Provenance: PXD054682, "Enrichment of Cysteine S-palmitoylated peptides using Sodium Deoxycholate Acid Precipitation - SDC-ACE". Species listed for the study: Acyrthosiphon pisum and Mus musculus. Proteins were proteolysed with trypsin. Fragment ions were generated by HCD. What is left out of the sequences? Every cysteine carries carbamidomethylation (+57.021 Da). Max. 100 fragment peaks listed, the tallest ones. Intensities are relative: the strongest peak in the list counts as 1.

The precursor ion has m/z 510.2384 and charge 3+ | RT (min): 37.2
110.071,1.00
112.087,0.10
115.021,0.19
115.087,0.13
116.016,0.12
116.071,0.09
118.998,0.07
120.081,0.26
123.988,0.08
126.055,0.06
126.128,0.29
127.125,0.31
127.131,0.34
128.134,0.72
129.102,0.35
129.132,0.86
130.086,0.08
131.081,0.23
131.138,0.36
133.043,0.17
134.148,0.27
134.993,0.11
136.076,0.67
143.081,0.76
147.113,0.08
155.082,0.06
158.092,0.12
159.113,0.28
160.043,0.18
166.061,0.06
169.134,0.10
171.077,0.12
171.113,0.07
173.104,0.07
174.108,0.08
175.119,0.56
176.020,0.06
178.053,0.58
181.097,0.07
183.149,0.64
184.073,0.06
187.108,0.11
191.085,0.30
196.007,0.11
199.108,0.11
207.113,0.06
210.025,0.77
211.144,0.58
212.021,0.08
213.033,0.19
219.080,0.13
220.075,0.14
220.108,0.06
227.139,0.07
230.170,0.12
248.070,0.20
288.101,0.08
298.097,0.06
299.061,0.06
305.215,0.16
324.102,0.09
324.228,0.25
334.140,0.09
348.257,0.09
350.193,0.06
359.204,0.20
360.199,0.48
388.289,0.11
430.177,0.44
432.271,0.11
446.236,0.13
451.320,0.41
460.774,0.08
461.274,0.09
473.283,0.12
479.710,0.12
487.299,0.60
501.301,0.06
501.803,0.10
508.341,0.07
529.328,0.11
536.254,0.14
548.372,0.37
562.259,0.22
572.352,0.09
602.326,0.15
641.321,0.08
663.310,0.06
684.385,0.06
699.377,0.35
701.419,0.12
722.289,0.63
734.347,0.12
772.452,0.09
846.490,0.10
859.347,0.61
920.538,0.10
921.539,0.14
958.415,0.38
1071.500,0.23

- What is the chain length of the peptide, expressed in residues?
  Peptide length = 14 residues.

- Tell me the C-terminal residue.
  R (arginine).

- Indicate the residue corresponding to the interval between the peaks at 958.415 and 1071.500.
  Difference 113.085, in line with leucine or isoleucine (L/I) (residue mass 113.084).

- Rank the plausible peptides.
  SCPIIVHCSDGAGR
Estimated confidence: firm

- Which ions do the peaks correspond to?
  175.119 = y_1 | 360.199 = y_4 | 562.259 = y_6 | 722.289 = y_7 | 859.347 = y_8 | 430.177 = y_8++ | 958.415 = y_9 | 479.710 = y_9++ | 1071.500 = y_10 | 536.254 = y_10++ | 641.321 = y_12++ | 248.070 = b_2 | 158.092 = y_1-NH3 | 220.075 = a_2 | 324.228 = int PII | 110.071 = immonium H | 112.087 = immonium R-NH3 | 133.043 = immonium C(cam)

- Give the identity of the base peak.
  The ion immonium H gives the peak at m/z 110.071; it corresponds to the immonium ion of histidine.

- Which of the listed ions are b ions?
  b2.

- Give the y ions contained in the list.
  y1, y4, y6, y7, y8, y9, y10 and y12.